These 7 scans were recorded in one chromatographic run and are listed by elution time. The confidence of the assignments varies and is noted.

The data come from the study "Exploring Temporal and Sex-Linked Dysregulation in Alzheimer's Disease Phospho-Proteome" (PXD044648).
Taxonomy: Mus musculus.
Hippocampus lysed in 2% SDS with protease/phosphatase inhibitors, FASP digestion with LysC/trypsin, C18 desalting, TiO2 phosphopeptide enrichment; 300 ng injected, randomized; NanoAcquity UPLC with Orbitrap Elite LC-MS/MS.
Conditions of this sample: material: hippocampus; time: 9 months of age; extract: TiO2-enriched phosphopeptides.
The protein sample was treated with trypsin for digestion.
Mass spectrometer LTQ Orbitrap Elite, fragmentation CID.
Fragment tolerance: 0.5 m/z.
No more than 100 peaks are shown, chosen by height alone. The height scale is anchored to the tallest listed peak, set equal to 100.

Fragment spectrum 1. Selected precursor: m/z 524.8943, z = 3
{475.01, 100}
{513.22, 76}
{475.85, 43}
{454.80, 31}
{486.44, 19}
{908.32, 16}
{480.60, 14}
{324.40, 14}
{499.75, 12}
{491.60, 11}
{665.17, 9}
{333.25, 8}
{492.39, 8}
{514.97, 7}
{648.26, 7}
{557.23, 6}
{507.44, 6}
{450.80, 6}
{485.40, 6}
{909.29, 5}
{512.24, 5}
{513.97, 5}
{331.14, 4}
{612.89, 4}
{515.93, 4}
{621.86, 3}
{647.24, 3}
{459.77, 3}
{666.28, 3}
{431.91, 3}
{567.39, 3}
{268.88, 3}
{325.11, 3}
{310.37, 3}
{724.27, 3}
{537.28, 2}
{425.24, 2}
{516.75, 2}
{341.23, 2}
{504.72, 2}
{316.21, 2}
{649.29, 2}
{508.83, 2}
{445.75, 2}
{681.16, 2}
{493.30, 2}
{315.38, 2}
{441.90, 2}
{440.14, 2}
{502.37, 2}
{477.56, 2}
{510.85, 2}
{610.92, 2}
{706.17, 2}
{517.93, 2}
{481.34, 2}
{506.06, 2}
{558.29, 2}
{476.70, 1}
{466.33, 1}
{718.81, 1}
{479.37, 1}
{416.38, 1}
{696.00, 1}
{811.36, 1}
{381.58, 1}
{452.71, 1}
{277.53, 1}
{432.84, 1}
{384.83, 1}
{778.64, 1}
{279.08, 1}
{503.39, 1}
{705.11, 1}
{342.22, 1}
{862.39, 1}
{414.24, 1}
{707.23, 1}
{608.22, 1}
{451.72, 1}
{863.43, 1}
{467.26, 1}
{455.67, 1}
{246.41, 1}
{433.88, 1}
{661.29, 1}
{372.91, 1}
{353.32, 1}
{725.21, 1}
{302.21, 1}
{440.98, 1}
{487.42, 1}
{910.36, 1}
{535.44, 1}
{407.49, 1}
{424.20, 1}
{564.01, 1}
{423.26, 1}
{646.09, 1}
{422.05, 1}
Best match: QSHSPQPSS(+79.97)PEPSK
Est. probability: 0.95
Formula: C62H98N19O27P | Explained intensity: 24% | Bonds covered: 5 of 13
Annotation:
331.14	y3
724.27	y6
908.32	y8
454.80	y8++
567.39	y10++
537.28	b5
665.17	b6
333.25	b6++
425.24	b8++
647.24	b6-H2O
648.26	b6-NH3
324.40	b6-H2O++
459.77	b9-H3PO4++
499.75	b9-H2O++
325.11	a3
649.29	b6-NH3 M+1
666.28	b6 M+1
725.21	y6 M+1
909.29	y8 M+1

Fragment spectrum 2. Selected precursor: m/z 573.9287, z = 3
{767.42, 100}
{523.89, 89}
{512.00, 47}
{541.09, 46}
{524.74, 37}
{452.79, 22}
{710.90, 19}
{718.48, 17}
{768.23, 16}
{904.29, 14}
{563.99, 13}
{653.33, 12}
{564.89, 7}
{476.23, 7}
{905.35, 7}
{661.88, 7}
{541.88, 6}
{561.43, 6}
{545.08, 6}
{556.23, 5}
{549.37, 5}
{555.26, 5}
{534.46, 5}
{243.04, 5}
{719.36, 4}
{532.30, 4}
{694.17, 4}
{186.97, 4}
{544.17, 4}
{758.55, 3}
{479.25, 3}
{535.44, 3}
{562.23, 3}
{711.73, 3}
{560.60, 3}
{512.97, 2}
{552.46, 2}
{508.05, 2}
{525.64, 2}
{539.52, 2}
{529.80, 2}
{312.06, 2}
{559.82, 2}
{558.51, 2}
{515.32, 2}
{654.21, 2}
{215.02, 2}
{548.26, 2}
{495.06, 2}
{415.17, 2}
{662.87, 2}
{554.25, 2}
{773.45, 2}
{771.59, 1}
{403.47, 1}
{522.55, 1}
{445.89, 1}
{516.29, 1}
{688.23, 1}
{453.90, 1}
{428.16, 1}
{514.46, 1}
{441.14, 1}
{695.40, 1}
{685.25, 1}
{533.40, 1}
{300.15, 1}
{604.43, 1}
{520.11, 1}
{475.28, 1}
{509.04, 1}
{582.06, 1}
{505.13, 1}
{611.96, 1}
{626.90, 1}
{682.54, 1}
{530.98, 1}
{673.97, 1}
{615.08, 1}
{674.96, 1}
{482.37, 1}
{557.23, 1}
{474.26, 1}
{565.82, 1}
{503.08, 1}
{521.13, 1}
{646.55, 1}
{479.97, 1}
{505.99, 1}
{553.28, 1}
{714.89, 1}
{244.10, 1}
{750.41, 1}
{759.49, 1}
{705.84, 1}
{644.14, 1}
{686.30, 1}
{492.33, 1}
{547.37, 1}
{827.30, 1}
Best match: SVLDS(+79.97)PSRLDEEHR
Est. probability: 0.90
Not ruled out: SVLDSPS(+79.97)RLDEEHR (confidence 0.10)
Formula: C67H111N22O29P | Explained intensity: 47% | Bonds covered: 3 of 13
Annotation (first sequence):
653.33	y10++
710.90	y11++
767.42	y12++
512.00	y12+++
186.97	b2
661.88	y11-H3PO4++
718.48	y12-H3PO4++
904.29	b8-H2O
452.79	b8-H2O++
541.09	parent-H3PO4+++
905.35	b8-H2O M+1

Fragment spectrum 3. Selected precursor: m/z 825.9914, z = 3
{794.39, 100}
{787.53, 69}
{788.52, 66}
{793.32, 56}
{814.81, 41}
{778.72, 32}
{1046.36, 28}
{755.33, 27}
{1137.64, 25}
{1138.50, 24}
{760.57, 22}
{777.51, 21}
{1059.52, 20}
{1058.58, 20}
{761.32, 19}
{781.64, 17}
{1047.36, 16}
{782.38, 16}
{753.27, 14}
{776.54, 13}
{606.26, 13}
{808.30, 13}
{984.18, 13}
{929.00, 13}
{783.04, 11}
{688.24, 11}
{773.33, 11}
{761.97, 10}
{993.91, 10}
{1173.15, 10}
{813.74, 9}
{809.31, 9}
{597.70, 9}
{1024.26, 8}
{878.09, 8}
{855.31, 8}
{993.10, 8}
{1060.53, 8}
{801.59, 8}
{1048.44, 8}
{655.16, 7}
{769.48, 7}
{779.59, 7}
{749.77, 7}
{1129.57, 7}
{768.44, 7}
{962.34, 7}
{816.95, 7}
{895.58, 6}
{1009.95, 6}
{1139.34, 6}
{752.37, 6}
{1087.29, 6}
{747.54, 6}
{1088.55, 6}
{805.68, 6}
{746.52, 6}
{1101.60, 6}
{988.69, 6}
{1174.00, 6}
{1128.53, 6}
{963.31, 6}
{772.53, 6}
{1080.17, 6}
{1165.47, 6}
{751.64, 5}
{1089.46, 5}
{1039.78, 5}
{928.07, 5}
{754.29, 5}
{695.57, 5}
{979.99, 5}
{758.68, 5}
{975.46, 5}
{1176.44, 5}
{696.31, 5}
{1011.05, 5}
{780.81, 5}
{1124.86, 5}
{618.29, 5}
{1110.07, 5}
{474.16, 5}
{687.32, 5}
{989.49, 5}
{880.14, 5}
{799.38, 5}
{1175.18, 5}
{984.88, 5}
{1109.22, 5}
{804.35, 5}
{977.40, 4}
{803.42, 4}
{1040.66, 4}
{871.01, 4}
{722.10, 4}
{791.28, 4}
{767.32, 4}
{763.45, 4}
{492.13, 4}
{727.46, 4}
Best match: MAGTMETSEMVNGAAEQRTS(+79.97)S(+79.97)K
Est. probability: 0.35
Not ruled out: MAGTMETSEMVNGAAEQRT(+79.97)SS(+79.97)K (confidence 0.25); MAGTMETSEMVNGAAEQRT(+79.97)S(+79.97)SK (confidence 0.25)
Annotation (first sequence):
597.70	y10++
878.09	y15++
993.10	y17++
1058.58	y18++
1173.15	y21++
492.13	b5
768.44	y6-H3PO4
1137.64	y20++ or y9
793.32	parent-H3PO4+++

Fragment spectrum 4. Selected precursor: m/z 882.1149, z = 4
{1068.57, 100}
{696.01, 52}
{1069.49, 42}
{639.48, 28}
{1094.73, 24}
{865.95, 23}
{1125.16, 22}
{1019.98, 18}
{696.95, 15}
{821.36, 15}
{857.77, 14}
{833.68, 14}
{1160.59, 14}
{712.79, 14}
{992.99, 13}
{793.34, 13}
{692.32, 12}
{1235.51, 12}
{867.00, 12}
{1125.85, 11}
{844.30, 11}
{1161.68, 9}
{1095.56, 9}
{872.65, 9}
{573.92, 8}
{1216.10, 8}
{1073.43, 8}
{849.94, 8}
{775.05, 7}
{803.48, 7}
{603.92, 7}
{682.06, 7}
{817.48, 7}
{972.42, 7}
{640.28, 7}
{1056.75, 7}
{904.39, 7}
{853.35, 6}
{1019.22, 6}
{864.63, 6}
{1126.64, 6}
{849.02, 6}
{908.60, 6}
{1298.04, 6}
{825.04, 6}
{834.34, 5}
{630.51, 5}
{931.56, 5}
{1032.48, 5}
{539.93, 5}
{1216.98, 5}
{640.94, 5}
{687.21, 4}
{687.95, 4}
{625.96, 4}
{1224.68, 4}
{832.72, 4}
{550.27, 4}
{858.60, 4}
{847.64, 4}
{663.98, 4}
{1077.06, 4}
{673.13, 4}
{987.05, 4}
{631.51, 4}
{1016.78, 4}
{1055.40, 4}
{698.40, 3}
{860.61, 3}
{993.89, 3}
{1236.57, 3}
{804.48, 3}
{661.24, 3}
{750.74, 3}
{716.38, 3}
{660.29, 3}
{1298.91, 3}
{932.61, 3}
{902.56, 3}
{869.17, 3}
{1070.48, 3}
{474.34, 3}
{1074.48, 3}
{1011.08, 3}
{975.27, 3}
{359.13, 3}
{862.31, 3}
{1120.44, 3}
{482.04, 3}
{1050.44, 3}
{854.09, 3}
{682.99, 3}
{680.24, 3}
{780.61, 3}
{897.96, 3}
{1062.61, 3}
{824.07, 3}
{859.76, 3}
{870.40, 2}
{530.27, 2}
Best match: MLPHAPGVQM(+15.99)QAIPEDAVHEDS(+79.97)GDEDGEDPDK
Est. probability: 0.98
Formula: C142H218N39O60PS2 | Explained intensity: 41% | Bonds covered: 10 of 31
Annotation:
359.13	y3
474.34	y4
660.29	y6
904.39	y8
1068.57	y19++
712.79	y19+++
1125.16	y20++
1160.59	y21++
865.95	y23+++
992.99	y27+++
550.27	b5
803.48	b8
931.56	b9
639.48	b12++
696.01	b13++
1019.98	y18++ or b19++
1094.73	y30+++ or b31-H3PO4+++
804.48	b8 M+1
932.61	b9 M+1

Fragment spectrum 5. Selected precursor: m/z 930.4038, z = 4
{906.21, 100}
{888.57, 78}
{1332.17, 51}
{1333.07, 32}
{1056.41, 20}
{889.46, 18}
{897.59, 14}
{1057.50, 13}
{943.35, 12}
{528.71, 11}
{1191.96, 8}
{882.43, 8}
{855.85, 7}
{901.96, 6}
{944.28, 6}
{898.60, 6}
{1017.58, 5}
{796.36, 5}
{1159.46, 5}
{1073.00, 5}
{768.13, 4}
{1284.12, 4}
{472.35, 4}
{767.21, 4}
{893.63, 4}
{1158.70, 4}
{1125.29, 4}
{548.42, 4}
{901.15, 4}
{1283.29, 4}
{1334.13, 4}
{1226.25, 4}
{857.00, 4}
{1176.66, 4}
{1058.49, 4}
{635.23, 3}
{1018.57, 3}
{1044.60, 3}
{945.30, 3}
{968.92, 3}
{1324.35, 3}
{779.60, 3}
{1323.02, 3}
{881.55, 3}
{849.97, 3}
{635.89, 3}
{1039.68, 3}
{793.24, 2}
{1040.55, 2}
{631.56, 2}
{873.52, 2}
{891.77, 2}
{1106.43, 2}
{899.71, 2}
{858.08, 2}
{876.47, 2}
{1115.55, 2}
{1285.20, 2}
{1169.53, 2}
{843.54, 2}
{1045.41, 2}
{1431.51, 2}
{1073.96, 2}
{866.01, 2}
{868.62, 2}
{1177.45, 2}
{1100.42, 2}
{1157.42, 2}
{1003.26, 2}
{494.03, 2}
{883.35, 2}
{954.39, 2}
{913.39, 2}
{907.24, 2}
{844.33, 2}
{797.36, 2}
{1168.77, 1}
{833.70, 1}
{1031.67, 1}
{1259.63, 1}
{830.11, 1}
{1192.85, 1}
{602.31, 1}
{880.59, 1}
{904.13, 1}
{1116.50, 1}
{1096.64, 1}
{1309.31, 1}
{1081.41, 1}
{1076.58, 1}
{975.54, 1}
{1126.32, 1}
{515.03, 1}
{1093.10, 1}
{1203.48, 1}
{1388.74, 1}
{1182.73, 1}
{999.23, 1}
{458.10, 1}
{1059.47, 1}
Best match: LHESEEAFIPDDSSQYRT(+79.97)PS(+79.97)PGEQQQVQEVK
Est. probability: 0.75
Not ruled out: LHESEEAFIPDDS(+79.97)SQYRTPS(+79.97)PGEQQQVQEVK (confidence 0.05); LHESEEAFIPDDSS(+79.97)QYRTPS(+79.97)PGEQQQVQEVK (confidence 0.05)
Annotation (first sequence):
1115.55	y9
1017.58	y16++
1226.25	y20++
1332.17	y22++
888.57	y22+++
796.36	b7
943.35	b8
1056.41	b9
528.71	b9++
1191.96	b30+++
1044.60	b18-H3PO4++
1176.66	b20-H3PO4++
906.21	parent-H3PO4++++
797.36	b7 M+1
944.28	b8 M+1
1057.50	b9 M+1
1116.50	y9 M+1

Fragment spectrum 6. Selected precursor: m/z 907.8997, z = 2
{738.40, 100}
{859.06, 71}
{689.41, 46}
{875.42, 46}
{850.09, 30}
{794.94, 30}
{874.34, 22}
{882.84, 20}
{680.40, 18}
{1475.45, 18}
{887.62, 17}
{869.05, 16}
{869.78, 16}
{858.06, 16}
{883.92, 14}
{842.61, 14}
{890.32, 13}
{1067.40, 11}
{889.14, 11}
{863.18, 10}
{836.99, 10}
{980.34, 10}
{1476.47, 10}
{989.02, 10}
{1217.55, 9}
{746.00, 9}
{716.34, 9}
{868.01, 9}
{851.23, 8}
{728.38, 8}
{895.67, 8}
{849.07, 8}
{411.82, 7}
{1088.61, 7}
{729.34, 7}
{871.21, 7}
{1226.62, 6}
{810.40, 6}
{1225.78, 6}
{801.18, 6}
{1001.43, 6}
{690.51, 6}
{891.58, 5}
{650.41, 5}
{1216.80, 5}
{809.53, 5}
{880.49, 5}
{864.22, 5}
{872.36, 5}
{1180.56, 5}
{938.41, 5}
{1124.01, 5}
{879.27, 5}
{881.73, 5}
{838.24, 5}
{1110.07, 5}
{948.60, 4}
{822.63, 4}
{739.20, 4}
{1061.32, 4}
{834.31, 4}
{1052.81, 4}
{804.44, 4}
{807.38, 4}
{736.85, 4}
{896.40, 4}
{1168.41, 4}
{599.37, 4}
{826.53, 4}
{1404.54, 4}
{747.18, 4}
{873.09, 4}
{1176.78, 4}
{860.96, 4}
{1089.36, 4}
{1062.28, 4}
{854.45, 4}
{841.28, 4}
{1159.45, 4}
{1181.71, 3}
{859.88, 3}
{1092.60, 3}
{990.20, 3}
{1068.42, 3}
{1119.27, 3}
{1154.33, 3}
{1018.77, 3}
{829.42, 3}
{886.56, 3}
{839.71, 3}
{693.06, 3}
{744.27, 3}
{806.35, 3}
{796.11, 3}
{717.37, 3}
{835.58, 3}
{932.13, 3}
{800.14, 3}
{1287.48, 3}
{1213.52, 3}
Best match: LLLPGS(+79.97)SPSS(+79.97)PEDEVK
Est. probability: 0.60
Not ruled out: LLLPGSS(+79.97)PSS(+79.97)PEDEVK (confidence 0.30)
Annotation (first sequence):
716.34	y6
1067.40	y9
1475.45	y13
738.40	y13++
794.94	y14++
689.41	y13-H3PO4++
746.00	y14-H3PO4++
650.41	b7-H3PO4
1001.43	b10-H3PO4
859.06	parent-H3PO4++
717.37	y6 M+1
1068.42	y9 M+1
1476.47	y13 M+1

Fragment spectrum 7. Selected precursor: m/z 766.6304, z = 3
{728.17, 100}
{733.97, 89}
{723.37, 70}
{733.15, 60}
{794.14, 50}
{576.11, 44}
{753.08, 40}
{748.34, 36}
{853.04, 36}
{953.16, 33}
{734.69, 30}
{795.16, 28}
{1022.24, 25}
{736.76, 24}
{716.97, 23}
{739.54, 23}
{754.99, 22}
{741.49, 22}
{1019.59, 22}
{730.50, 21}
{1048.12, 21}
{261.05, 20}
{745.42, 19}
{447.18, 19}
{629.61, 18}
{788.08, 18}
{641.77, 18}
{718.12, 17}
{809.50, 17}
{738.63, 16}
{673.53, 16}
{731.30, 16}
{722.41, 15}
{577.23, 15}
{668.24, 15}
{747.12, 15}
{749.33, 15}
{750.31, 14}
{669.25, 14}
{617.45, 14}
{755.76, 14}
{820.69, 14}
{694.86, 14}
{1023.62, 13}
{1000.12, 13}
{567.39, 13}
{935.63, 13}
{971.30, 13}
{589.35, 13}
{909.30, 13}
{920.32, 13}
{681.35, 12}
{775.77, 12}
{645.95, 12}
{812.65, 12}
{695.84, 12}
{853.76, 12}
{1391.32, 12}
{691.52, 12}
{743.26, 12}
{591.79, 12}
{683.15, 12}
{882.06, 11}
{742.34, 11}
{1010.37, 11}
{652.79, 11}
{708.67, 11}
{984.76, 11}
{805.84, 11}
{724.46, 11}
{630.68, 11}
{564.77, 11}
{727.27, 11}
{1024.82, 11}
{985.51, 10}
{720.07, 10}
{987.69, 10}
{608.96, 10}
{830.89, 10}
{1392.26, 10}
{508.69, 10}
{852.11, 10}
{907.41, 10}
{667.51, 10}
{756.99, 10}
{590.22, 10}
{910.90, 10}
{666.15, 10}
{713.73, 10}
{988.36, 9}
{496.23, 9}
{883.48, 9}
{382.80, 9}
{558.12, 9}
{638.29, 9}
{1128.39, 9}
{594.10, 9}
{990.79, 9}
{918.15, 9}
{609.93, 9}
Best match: S(+79.97)PESLSS(+79.97)PAMEDLAM(+15.99)EWGGK
Est. probability: 0.80
Not ruled out: S(+79.97)PESLS(+79.97)SPAMEDLAM(+15.99)EWGGK (confidence 0.10); SPES(+79.97)LSS(+79.97)PAMEDLAM(+15.99)EWGGK (confidence 0.05)
Annotation (first sequence):
261.05	y3
447.18	y4
723.37	y6
794.14	y7
907.41	y8
1022.24	y9
641.77	y11++
809.50	y14++
853.04	y15++
909.30	y16++
953.16	y17++
594.10	b5
1391.32	b12
753.08	b13++
788.08	b14++
1019.59	b17++
558.12	y5-H2O
918.15	b9-H3PO4
576.11	y5 or y10++
733.97	parent-H3PO4+++
724.46	y6 M+1
795.16	y7 M+1
1392.26	b12 M+1